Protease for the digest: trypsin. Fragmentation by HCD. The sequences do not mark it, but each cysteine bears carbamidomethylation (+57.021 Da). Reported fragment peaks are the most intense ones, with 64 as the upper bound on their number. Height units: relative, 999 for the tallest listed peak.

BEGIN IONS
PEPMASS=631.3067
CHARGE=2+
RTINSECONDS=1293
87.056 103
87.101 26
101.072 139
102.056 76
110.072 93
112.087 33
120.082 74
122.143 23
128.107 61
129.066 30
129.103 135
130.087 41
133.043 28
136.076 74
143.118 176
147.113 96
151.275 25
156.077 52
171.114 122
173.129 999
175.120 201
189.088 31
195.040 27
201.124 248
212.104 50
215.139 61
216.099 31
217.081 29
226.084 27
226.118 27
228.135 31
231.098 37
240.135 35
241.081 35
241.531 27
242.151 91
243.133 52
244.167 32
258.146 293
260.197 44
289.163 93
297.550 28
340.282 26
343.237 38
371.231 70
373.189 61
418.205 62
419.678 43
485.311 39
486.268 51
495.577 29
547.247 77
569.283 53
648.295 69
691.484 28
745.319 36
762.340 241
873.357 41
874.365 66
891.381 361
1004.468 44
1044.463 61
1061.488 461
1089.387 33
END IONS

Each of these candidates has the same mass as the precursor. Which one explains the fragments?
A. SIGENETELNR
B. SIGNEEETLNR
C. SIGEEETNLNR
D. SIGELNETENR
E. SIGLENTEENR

E; SIGLENTEENR. How many b and y ions does each candidate match? 6 for A, 6 for B, 6 for C, 9 for D and 12 for E.

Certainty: near certain, 99%
Peak annotations: {"173.129": "a2", "1061.488": "y9", "891.381": "y7", "258.146": "b3", "201.124": "b2", "762.340": "y6", "175.120": "y1", "143.118": "IG-CO internal", "171.114": "IG internal", "87.056": "immonium N", "289.163": "y2", "547.247": "y4", "102.056": "immonium E", "371.231": "b4", "648.295": "y5", "874.365": "y7-NH3", "418.205": "y3", "215.139": "LE-CO internal", "1044.463": "y9-NH3", "243.133": "LE internal", "1004.468": "y8", "343.237": "a4", "231.098": "TE internal", "745.319": "y6-NH3", "240.135": "b3-H2O", "112.087": "immonium R-NH3", "216.099": "NT internal"}